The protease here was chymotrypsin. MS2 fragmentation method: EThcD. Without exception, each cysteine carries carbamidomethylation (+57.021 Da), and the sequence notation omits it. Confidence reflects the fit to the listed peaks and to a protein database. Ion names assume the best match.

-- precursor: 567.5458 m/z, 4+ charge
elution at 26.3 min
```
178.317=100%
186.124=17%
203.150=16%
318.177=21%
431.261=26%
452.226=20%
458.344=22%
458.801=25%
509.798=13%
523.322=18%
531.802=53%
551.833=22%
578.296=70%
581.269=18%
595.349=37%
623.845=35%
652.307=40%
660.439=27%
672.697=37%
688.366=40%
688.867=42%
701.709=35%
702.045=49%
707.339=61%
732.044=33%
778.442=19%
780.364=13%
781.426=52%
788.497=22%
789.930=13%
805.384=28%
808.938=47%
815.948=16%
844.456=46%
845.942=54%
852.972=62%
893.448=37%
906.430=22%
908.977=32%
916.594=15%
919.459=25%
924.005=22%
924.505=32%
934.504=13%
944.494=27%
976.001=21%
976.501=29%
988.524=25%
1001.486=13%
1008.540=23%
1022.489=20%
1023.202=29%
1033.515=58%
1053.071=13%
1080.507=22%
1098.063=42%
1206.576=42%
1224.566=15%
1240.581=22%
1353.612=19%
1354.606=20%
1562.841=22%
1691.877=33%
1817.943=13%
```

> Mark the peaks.
| m/z | ion |
|---|---|
| 452.23 | z4 |
| 581.27 | z5 +E |
| 652.31 | z6 +A |
| 780.36 | z7 +Q |
| 893.45 | z8 +L |
| 1022.49 | z9 +E |
| 1206.58 | z11 +SP |
| 781.43 | z14(2+) +KVK |
| 845.94 | z15(2+) +E |
| 919.46 | z16(2+) +M[Oxidation] |
| 976.00 | z17(2+) +L |
| 1033.52 | z18(2+) +D |
| 732.04 | z19(3+) +K |
| 186.12 | b2 +GK |
| 203.15 | c2 +GK |
| 318.18 | c3 +D |
| 431.26 | c4 +L |
| 578.30 | c5 +M[Oxidation] |
| 707.34 | c6 +E |
| 934.50 | c8 +KV |
| 531.80 | c9(2+) +K |
| 623.85 | c11(2+) +SP |
| 688.37 | c12(2+) +E |
| 808.94 | c14(2+) +LQ |
| 844.46 | c15(2+) +A |
| 908.98 | c16(2+) +E |
| 944.49 | c17(2+) +A |
| 1008.54 | c18(2+) +K |
| 672.70 | c18(3+) |
| 701.71 | c19(3+) +S |
| 1562.84 | z14+H |
| 1691.88 | z15+H |
| 688.87 | c12(2+)+i |
| 702.05 | c19(3+)+i |
| 976.50 | z17(2+)+i |

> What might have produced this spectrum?
GKDLM[Oxidation]EKVKSPELQAEAKSY
Chance of being right: 99%

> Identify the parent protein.
Apolipoprotein A-II (APOA2, P02652), residues 45 to 64.

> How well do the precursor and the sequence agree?
m/z (calc) = 567.5452; error = +1.1 ppm.